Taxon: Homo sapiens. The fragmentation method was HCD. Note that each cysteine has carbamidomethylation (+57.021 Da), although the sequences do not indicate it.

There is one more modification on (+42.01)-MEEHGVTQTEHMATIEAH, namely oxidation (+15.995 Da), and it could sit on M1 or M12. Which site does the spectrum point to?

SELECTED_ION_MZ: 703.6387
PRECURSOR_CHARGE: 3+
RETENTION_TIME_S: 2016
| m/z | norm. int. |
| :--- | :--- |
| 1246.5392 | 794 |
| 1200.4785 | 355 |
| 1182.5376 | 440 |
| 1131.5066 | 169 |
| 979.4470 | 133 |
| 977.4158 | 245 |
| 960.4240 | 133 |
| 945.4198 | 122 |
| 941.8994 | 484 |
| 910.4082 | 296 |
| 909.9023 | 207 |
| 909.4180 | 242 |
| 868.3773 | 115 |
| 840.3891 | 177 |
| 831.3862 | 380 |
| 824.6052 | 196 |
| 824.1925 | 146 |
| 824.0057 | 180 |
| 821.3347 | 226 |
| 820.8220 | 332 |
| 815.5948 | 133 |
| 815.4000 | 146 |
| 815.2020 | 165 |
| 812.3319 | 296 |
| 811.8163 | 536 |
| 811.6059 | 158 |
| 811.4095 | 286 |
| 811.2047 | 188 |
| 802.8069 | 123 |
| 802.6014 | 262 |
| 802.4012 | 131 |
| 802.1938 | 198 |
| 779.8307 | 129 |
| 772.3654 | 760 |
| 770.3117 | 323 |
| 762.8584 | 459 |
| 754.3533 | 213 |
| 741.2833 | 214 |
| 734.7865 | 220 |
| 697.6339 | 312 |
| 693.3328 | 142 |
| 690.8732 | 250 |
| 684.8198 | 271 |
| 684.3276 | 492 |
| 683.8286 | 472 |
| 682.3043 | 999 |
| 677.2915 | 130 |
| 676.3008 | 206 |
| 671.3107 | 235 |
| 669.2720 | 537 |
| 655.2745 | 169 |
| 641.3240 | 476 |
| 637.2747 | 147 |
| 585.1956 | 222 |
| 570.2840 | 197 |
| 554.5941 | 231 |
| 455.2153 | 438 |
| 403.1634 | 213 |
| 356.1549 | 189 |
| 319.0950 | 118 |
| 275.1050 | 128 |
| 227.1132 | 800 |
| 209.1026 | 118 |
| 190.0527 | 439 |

The modification sits at M1, so the peptide is (+42.01)-M(+15.99)EEHGVTQTEHMATIEAH. b11++ at 669.2720, y14++ at 762.8584 and y7 at 772.3654: consistent with M1, not with M12.

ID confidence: 0.99
Peak labels:
190.0527  b1
209.1026  y2-H2O
227.1132  y2
319.0950  b2
356.1549  y3
455.2153  y8++
554.5941  y15+++
570.2840  y5
585.1956  b4
641.3240  y6
669.2720  b11++
676.3008  y12-NH3++
677.2915  b6-CH4SO
682.3043  parent-CH4SO+++
697.6339  parent-H2O+++
734.7865  b12++
741.2833  b6
754.3533  y7-H2O
762.8584  y14++
770.3117  b13++
772.3654  y7
831.3862  y15++
868.3773  b15-H2O++
909.4180  y8
941.8994  b16++
960.4240  y17++
977.4158  b17++
1200.4785  b10